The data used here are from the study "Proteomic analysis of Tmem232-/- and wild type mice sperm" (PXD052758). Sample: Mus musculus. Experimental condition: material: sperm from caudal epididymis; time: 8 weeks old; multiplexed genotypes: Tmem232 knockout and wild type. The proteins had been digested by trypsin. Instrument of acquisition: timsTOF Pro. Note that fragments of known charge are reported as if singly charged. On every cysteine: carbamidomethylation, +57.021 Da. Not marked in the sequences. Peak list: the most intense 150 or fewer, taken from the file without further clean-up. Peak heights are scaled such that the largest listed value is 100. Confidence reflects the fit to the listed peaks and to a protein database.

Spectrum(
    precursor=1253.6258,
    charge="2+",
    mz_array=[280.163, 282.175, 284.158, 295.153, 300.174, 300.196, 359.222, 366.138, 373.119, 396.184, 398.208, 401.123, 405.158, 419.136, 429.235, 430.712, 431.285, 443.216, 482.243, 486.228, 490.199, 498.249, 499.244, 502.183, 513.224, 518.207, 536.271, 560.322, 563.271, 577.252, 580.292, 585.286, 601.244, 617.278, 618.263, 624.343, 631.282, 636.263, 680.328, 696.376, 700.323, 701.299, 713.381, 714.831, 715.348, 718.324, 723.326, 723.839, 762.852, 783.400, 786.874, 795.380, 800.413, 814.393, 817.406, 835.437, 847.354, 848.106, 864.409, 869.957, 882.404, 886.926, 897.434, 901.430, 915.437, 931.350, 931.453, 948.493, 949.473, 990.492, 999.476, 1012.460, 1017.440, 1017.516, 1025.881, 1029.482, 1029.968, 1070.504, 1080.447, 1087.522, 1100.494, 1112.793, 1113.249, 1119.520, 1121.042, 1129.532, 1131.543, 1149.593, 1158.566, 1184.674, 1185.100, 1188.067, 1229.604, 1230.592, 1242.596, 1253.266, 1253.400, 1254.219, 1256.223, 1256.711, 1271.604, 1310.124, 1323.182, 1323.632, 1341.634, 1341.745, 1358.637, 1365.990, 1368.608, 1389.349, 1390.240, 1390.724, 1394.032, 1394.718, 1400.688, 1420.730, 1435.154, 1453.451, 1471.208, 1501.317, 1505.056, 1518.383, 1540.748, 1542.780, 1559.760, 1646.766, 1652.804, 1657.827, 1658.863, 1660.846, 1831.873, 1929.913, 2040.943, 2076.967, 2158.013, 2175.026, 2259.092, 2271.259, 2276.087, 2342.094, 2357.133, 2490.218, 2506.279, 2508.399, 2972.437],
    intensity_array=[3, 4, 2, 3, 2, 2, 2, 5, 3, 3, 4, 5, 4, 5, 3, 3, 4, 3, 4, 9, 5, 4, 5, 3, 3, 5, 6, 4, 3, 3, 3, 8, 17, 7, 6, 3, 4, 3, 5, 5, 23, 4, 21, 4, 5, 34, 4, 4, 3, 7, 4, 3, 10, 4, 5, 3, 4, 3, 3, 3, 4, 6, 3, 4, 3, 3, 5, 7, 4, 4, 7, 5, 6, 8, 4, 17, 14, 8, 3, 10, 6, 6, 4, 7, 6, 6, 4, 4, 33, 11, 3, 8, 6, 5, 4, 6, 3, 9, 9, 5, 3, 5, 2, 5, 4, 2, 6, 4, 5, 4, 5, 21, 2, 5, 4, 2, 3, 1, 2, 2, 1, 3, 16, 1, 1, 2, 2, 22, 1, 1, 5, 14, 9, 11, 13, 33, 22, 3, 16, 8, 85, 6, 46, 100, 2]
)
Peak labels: 431.285 y4, 560.322 y5 +E, 948.493 y9, 398.208 b5, 499.244 b6 +T, 713.381 b8 +TL, 800.413 b9 +S, 915.437 b10 +D, 1087.522 b12 +TA, 1158.566 b13 +A, 1229.604 b14 +A, 1358.637 b15 +E, 1657.827 b18 +SLV, 2175.026 b23, 2276.087 b24 +T, 897.434 b10-H2O, 1540.748 b17-H2O, 2357.133 b25-H2O, 429.235 int. ESLV
Interpretation: TGPAATTLSDTAAAESLVDSSEVTVI
Estimated confidence: 99%
Modifications: none; Calculated mass: 2505.2334 Da; Backbone bonds with an ion: 15 of 25; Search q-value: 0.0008; Taxon: Mus musculus; Observed mass: 2505.237 Da